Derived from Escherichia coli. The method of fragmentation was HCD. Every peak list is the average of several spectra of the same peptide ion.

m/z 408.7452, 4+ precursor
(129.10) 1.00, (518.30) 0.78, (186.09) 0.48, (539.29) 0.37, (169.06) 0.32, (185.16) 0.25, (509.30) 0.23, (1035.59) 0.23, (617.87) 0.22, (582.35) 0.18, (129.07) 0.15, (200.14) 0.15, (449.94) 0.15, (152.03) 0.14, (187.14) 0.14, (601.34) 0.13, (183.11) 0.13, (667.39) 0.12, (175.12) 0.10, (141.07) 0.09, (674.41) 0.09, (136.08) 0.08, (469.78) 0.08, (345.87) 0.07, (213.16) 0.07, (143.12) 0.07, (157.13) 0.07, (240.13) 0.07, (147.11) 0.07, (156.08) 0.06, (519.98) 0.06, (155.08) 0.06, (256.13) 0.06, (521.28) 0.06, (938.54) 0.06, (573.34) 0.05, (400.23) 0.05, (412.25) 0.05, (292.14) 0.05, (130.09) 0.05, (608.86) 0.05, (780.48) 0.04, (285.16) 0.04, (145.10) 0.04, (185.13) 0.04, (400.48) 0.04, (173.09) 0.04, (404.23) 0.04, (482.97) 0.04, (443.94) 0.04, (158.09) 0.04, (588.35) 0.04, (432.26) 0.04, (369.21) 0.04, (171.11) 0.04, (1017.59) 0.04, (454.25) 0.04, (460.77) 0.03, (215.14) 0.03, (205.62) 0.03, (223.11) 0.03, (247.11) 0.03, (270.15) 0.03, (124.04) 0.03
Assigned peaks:
147.11	y1
539.29	y4
270.15	y4^2
667.39	y5
780.48	y6
938.54	y8
469.78	y8^2
1035.59	y9
518.30	y9^2
345.87	y9^3
582.35	y10^2
617.87	y11^2
412.25	y11^3
674.41	y12^2
449.94	y12^3
482.97	y13^3
186.09	b2
285.16	b3
129.10	y1-18
130.09	y1-17
521.28	y4-18
432.26	y7-18^2
460.77	y8-18^2
1017.59	y9-18
509.30	y9-18^2
573.34	y10-18^2
608.86	y11-18^2
169.06	b2-17
158.09	a2
155.08	int PG
157.13	int LA-28
185.13	int LA
185.16	int VL-28
187.14	int TI-28
200.14	int AK
213.16	int VL
215.14	int TI
256.13	int PGT
292.14	int PH[Carbamidomethyl]
369.21	int PGTI
Top hit: GQVLAKPGTIKPH[Carbamidomethyl]TK
Confidence: 0.99
Other contenders: -
Calculated mass: 1630.9519 Da; Explained intensity: 79%; Cleavages seen: 10 of 14; Order not shown by the fragments: G1-Q2, G8-T9, P12-T14